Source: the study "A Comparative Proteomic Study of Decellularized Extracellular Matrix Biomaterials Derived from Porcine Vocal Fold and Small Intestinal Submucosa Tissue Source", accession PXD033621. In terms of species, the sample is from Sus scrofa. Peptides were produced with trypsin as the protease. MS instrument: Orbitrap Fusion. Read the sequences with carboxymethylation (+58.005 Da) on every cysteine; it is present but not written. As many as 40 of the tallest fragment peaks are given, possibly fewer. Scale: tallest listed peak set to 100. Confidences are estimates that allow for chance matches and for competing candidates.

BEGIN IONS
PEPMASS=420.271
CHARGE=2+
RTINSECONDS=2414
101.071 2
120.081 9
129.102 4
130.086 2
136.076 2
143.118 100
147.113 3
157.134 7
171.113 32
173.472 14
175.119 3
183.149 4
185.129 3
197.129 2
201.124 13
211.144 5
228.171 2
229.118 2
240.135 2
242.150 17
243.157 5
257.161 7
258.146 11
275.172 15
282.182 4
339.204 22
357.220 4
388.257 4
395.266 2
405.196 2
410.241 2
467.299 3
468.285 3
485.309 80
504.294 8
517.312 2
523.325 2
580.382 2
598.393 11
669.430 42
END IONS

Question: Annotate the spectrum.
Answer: 147.11 y1 | 275.17 y2 | 388.26 y3 | 485.31 y4 | 243.16 y4²⁺ | 598.39 y5 | 669.43 y6 | 171.11 b2 | 242.15 b3 | 129.10 y1-H2O | 130.09 y1-NH3 | 257.16 y2-H2O | 258.15 y2-NH3 | 467.30 y4-H2O | 468.29 y4-NH3 | 143.12 a2 | 157.13 internal AL-CO | 183.15 internal LP-CO | 185.13 internal AL | 211.14 internal LP | 282.18 internal ALP | 339.20 internal PLQ | 395.27 internal ALPL | 101.07 imm Q

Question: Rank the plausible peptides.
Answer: AVALPLQK 0.99